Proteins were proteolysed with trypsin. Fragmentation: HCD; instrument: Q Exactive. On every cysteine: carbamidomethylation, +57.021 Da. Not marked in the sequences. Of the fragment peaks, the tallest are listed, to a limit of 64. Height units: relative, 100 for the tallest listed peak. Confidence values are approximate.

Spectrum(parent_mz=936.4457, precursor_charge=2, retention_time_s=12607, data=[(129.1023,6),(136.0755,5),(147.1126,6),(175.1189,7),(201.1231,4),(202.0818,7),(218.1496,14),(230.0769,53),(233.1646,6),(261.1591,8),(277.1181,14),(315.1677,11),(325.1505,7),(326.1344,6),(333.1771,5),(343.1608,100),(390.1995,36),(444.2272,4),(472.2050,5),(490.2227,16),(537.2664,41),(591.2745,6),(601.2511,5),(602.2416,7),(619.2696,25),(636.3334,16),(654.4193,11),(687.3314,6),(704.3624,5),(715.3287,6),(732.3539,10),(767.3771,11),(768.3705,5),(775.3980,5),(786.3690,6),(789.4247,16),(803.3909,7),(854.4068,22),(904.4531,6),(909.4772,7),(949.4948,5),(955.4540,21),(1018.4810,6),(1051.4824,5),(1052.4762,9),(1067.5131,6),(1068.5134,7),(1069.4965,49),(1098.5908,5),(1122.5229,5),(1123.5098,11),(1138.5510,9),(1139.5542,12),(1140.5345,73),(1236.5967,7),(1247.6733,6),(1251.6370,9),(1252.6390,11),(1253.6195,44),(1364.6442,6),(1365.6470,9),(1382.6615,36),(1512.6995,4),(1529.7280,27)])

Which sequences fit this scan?
NDLFELANTSMVFGDAK
Assignment confidence: 99%

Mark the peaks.
y1-H2O = 129.1023, y1 = 147.1126, y2-NH3 = 201.1231, a2 = 202.0818, y2 = 218.1496, b2 = 230.0769, int. LF-CO = 233.1646, int. LF = 261.1591, int. FE = 277.1181, a3 = 315.1677, b3-H2O = 325.1505, b3-NH3 = 326.1344, y3 = 333.1771, b3 = 343.1608, y4 = 390.1995, y5 = 537.2664, a5 = 591.2745, b5-NH3 = 602.2416, b5 = 619.2696, y6 = 636.3334, a6 = 704.3624, b6-NH3 = 715.3287, b6 = 732.3539, y7 = 767.3771, a7 = 775.3980, b7-NH3 = 786.3690, b7 = 803.3909, y8 = 854.4068, y9 = 955.4540, b9 = 1018.4810, y10-H2O = 1051.4824, y10-NH3 = 1052.4762, y10 = 1069.4965, y11-H2O = 1122.5229, y11-NH3 = 1123.5098, y11 = 1140.5345, y12-NH3 = 1236.5967, y12 = 1253.6195, y13-H2O = 1364.6442, y13-H2O isotope = 1365.6470, y13 = 1382.6615, y14-NH3 = 1512.6995, y14 = 1529.7280

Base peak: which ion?
m/z: 343.1608 | Ion: b3 | Description: the first 3 residues (NDL), charge 1+

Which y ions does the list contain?
y1, y2, y3, y4, y5, y6, y7, y8, y9, y10, y11, y12, y13 and y14.